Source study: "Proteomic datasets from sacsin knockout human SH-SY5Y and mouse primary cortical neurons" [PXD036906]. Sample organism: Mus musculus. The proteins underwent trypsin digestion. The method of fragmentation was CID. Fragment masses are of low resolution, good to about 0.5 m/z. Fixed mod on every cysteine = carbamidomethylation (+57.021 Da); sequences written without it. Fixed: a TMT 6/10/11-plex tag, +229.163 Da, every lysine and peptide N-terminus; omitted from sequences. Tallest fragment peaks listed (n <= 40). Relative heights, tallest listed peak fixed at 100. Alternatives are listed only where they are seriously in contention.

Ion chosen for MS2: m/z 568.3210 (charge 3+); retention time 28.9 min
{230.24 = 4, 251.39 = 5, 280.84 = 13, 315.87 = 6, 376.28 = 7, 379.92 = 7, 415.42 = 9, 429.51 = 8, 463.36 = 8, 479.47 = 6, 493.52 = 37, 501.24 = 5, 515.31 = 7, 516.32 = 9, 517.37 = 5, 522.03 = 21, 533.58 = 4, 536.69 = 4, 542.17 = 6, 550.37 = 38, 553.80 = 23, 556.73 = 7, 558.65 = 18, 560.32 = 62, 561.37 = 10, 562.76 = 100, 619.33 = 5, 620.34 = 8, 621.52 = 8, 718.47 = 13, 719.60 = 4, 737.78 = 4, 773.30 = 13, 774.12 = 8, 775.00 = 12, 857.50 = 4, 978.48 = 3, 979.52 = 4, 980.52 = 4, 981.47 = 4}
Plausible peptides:
#1 RDEQVQGTPSK | 0.99
PTMs: only the fixed ones
Elemental formula: C66[13C]8H125N19[15N]2O24
Matched intensity: 59%
Organism: Mus musculus
Residues whose order the peaks leave open: R1-D2
Explained peaks:
376.28  y1
463.36  y2
560.32  y3
280.84  y3 2+
718.47  y5
501.24  b2
251.39  b2 2+
315.87  b3 2+
379.92  b4 2+
857.50  b5
429.51  b5 2+
493.52  b6 2+
522.03  b7 2+
562.76  prec-H2O 3+
561.37  y3 13C
719.60  y5 13C